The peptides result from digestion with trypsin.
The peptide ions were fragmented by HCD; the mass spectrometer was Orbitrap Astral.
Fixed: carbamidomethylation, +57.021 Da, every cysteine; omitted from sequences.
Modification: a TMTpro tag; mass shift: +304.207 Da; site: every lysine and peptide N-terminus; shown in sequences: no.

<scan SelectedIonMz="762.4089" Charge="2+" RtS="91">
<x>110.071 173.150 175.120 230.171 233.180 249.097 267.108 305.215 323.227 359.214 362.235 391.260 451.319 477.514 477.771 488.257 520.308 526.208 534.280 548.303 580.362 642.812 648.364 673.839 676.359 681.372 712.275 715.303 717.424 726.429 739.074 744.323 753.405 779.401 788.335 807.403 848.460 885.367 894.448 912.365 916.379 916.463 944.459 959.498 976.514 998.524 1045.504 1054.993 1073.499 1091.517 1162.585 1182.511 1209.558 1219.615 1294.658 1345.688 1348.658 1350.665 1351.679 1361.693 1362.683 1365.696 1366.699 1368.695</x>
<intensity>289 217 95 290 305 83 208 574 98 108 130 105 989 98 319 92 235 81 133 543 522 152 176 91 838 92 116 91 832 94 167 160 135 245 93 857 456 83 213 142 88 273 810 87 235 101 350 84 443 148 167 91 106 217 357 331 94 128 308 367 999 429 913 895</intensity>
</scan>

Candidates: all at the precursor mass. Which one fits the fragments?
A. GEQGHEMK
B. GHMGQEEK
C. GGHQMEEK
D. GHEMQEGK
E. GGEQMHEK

Choose E, GGEQMHEK.

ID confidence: confident
Peak labels: 451.319 -> y(1); 580.362 -> y(2); 717.424 -> y(3); 848.460 -> y(4); 976.514 -> y(5); 1162.585 -> y(7); 362.235 -> b(1); 548.303 -> b(3); 676.359 -> b(4); 807.403 -> b(5); 944.459 -> b(6); 1073.499 -> b(7); 959.498 -> y(5)-NH3; 391.260 -> a(2); 520.308 -> a(3); 648.364 -> a(4); 779.401 -> a(5); 916.463 -> a(6); 1045.504 -> a(7); 753.405 -> precursor-H2O++; 249.097 -> internal HE-H2O; 267.108 -> internal HE; 526.208 -> internal EQMH; 110.071 -> immonium H; 305.215 -> cleaved tag